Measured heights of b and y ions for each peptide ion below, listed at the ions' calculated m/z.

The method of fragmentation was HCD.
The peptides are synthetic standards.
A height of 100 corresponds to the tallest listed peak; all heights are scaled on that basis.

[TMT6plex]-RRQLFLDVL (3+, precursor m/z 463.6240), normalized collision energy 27
132.102 22 y1+
231.170 2 y2+
522.337 2 b6++
579.851 100 b7++
629.385 34 b8++

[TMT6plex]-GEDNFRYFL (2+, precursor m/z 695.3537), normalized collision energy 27
132.102 2 y1+
279.170 19 y2+
287.192 4 b1+
416.234 13 b2+
442.234 4 y3+
474.740 62 b6++
531.261 100 b3+
556.272 19 b7++
598.335 4 y4+
629.806 46 b8++
645.304 15 b4+
745.403 5 y5+
792.373 6 b5+
859.446 57 y6+
974.473 6 y7+

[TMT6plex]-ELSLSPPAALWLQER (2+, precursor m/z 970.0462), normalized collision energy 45
175.119 37 y1+
304.162 5 y2+
359.213 100 b1+
432.220 6 y3+
472.297 48 b2+
545.304 7 y4+
559.329 71 b3+
672.413 22 b4+
731.383 6 y5+
759.445 38 b5+
844.468 3 y6+
915.505 3 y7+
986.542 4 y8+
1024.588 4 b8+
1083.595 5 y9+
1095.625 4 b9+
1180.647 11 y10+
1267.679 4 y11+
1380.763 2 y12+
1467.795 2 y13+
1580.880 2 y14+

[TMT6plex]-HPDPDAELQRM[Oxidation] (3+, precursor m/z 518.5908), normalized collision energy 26
166.053 12 y1+
282.152 3 y4++
290.158 89 b3++
322.154 6 y2+
338.684 3 b4++
367.229 54 b1+
396.198 41 b5++
431.716 22 b6++
450.213 21 y3+
488.232 100 y8++
496.238 31 b7++
545.745 1 y9++
552.780 6 b8++
563.297 35 y4+
579.309 100 b3+
594.272 17 y10++
616.809 1 b9++
692.340 24 y5+
694.860 8 b10++
763.377 36 y6+
791.389 6 b5+
862.426 4 b6+
878.404 19 y7+
975.456 47 y8+
991.468 6 b7+
1090.483 2 y9+

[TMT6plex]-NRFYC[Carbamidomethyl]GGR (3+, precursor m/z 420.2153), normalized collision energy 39
175.119 50 y1+
225.100 7 y4++
232.140 8 y2+
250.661 30 b2++
289.162 57 y3+
324.195 6 b3++
344.213 18 b1+
405.727 9 b4++
449.193 100 y4+
458.216 7 y7++
485.742 13 b5++
514.253 18 b6++
542.763 25 b7++
612.256 56 y5+
759.324 30 y6+

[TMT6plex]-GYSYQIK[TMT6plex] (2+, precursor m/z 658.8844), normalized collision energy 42
287.192 61 b1+
376.276 100 y1+
450.255 41 b2+
489.360 42 y2+
537.287 52 b3+
617.418 21 y3+
700.350 35 b4+
780.482 10 y4+
828.409 57 b5+
867.514 11 y5+
941.493 12 b6+
1030.577 4 y6+

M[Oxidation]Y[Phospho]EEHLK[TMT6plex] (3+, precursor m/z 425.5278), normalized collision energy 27
245.184 6 y2++
313.713 31 y3++
376.276 100 y1+
378.234 25 y4++
391.072 4 b2+
393.612 10 b5++
442.756 32 y5++
450.154 2 b6++
489.360 64 y2+
520.115 3 b3+
564.270 76 y6++
626.419 3 y3+
649.158 6 b4+
786.216 5 b5+

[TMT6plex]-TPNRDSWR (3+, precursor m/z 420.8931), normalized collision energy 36
175.119 100 y1+
331.218 64 b1+
349.711 4 b4++
361.198 13 y2+
407.224 27 b5++
448.230 50 y3+
450.740 15 b6++
465.731 25 y7++
542.314 14 b3+
543.780 18 b7++
563.257 29 y4+
930.454 4 y7+

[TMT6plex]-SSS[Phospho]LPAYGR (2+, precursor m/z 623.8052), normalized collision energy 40
175.119 91 y1+
232.140 28 y2+
282.150 2 y5++
317.202 50 b1+
395.204 21 y3+
404.234 30 b2+
466.241 10 y4+
563.294 100 y5+
676.378 37 y6+
684.317 4 b4+
852.407 6 b6+

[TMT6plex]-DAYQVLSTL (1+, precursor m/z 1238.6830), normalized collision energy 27
233.150 2 y2+
345.197 20 b1+
416.234 21 b2+
579.298 36 b3+
660.393 2 y6+
707.356 84 b4+
806.425 100 b5+
919.509 71 b6+
1006.541 25 b7+
1107.588 9 b8+

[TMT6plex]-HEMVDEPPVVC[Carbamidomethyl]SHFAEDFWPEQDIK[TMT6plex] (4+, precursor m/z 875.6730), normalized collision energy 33
366.726 5 y4++
376.276 87 y1+
421.207 9 b5++
479.774 100 y6++
485.729 8 b6++
489.360 57 y2+
496.272 8 b2+
534.255 14 b7++
572.814 13 y7++
604.387 52 y3+
627.312 8 b3+
646.348 6 y8++
726.381 10 b4+
732.445 49 y4+
841.408 23 b5+
861.488 29 y5+
873.911 13 b13++
947.445 21 b14++
958.541 76 y6+
970.450 37 b6+
982.963 16 b15++
1047.485 18 b16++
1104.998 70 b17++
1164.556 20 b8+
1178.532 61 b18++
1271.572 20 b19++

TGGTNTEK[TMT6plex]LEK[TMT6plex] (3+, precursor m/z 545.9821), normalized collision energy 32
159.076 26 b2+
216.098 25 b3+
309.705 2 y3++
317.146 13 b4+
376.276 44 y1+
431.188 5 b5+
488.334 74 y4++
505.318 58 y2+
509.772 5 b8++
532.236 3 b6+
552.855 85 y5++
566.314 4 b9++
603.379 95 y6++
618.402 52 y3+
660.400 100 y7++
710.924 29 y8++
739.435 40 y9++
767.946 23 y10++

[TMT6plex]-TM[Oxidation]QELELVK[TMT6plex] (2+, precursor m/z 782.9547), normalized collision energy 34
331.218 38 b1+
376.276 100 y1+
475.344 31 y2+
478.253 7 b2+
588.428 29 y3+
606.312 4 b3+
717.471 17 y4+
735.354 9 b4+
830.555 15 y5+
848.439 4 b5+
959.597 6 y6+
977.481 8 b6+
1087.656 5 y7+
1090.565 6 b7+
1189.634 5 b8+
1234.691 1 y8+